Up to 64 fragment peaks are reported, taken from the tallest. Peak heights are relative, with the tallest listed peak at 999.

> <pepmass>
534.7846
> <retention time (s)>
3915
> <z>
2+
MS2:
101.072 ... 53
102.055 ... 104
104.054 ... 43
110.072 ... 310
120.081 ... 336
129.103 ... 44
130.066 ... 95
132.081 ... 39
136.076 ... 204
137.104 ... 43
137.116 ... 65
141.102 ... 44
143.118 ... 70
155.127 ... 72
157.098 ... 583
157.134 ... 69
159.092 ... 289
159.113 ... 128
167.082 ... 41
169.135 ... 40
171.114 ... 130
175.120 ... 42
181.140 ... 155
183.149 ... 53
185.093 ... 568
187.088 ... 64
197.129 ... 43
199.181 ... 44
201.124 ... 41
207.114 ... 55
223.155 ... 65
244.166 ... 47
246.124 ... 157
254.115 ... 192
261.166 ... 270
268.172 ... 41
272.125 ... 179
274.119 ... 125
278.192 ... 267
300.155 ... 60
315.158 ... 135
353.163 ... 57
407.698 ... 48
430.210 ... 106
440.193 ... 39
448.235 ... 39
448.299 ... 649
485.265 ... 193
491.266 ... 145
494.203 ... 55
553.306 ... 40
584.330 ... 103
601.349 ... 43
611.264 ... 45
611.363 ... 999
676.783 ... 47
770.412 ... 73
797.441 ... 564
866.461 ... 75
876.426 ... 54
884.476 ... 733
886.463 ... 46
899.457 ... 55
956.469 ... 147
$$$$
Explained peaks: y1 +R[Label:13C(6)] 181.14; y2 +P 278.19; y4 +GI 448.30; y5 +Y 611.36; y6 +W 797.44; y7 +S 884.48; y8++ +P 491.27; b2 +SP 185.09; b3 +S 272.13; y2-NH3 261.17; y7-H2O 866.46; b2-H2O 167.08; b3-H2O 254.12; b4-H2O 440.19; a2 157.10; internal-GI-CO 143.12; internal-GI 171.11; internal-SW-CO 246.12; internal-SW 274.12; internal-SWYG 494.20; imm. Y 136.08; imm. W 159.09
Proposed sequence: SPSWYGIPR[Label:13C(6)] - 99%
Elemental formula: C44[13C]6H71N13O13
Precursor mass error: +4.8 ppm
Intensity explained: 66%
Cleavages seen: 7 of 8
Measured neutral mass: 1067.555 Da
Residues whose order the peaks leave open: G6-I7

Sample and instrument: The sample originates from Homo sapiens. The sample: strain: SNU-16; material: cells; health: stomach cancer; fraction: fraction 6. Digestion was done with trypsin. Spectra were recorded on Q Exactive using HCD fragmentation.